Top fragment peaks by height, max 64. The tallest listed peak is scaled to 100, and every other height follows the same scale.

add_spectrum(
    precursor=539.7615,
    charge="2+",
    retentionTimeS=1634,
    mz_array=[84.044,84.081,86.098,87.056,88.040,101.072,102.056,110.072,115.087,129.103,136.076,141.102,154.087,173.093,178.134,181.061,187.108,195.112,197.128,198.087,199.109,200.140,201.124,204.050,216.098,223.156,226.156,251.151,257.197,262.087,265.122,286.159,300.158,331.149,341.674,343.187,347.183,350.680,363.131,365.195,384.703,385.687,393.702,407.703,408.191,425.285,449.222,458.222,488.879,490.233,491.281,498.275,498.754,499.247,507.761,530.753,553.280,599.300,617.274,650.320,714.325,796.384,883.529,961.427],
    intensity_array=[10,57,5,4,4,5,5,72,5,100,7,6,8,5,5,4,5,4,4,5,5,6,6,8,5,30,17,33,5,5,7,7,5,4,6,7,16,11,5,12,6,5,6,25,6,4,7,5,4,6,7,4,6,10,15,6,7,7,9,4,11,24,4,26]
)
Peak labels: y2+ = 265.12; y5+ = 617.27; y6+ = 714.33; b2+ = 251.15; b3+ = 365.20; b5+ = 599.30; b5++ = 300.16; b6++ = 350.68; b7++ = 407.70; b8+ = 961.43; y2-CH4SO+ = 201.12; b3-H2O+ = 347.18; b6-H2O++ = 341.67; b7-H2O+ = 796.38; a2+ = 223.16; prec-CH4SO++ = 507.76; prec-H2O++ = 530.75; int. TN-H2O = 198.09; int. TN = 216.10; int. NM[Oxidation] = 262.09; int. TNM[Oxidation] = 363.13; Imm-L/I = 86.10; Imm-N = 87.06; Imm-H = 110.07
Ranked matches:
1) HLNPHTNM[Oxidation]V: 0.99
Formula: C45H71N15O14S; Error: +5.5 ppm; Intensity explained: 48%; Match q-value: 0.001; Taxon: Homo sapiens; Observed mass: 1077.508 Da; Order not fixed by the main ion series: H1-L2

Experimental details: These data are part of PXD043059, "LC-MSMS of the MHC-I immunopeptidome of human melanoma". Organism of origin: Homo sapiens. Digestion enzyme: none used. Recorded on orbitrap.